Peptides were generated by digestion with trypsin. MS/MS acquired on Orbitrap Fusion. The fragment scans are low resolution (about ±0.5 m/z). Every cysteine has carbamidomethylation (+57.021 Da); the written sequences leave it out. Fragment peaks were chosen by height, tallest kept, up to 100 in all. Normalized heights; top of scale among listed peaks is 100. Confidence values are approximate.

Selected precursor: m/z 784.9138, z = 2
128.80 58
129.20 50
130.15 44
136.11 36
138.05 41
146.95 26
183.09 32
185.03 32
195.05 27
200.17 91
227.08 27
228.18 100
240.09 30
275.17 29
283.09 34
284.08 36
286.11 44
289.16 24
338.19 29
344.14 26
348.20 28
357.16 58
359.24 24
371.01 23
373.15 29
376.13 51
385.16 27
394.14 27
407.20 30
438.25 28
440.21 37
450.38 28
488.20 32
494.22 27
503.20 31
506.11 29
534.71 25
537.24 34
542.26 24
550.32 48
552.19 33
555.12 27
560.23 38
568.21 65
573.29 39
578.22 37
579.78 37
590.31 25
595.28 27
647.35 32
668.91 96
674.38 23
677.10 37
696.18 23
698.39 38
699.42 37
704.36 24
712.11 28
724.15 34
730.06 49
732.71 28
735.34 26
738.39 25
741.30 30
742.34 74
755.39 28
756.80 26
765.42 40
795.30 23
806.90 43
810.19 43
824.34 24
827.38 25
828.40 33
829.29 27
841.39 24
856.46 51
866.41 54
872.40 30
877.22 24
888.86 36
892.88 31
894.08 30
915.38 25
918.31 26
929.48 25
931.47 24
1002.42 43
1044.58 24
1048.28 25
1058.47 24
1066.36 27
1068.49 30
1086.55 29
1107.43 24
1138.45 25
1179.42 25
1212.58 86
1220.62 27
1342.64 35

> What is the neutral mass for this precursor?
1567.813 Da. Working: subtract the proton mass 1.00728 from the m/z, then multiply by 2.

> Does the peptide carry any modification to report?
Negative.

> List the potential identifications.
1. VKEPLSSEYEFLK - 0.99

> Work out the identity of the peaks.
136.11 Y immonium | 146.95 y1 | 200.17 a2 | 228.18 b2 | 357.16 b3 | 407.20 y3 | 550.32 b5-NH3 | 735.34 y12²⁺ | 741.30 b7 | 828.40 y6 | 915.38 y7 | 1002.42 y8 | 1212.58 y10

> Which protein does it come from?
Alanine dehydrogenase (Tery_3174, Q10ZM3), residues 73 to 85.

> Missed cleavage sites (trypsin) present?
Missed cleavages: 1; C-terminal to K2.

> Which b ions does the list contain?
b2, b3 and b7.

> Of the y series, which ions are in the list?
y1, y3, y6, y7, y8, y10 and y12.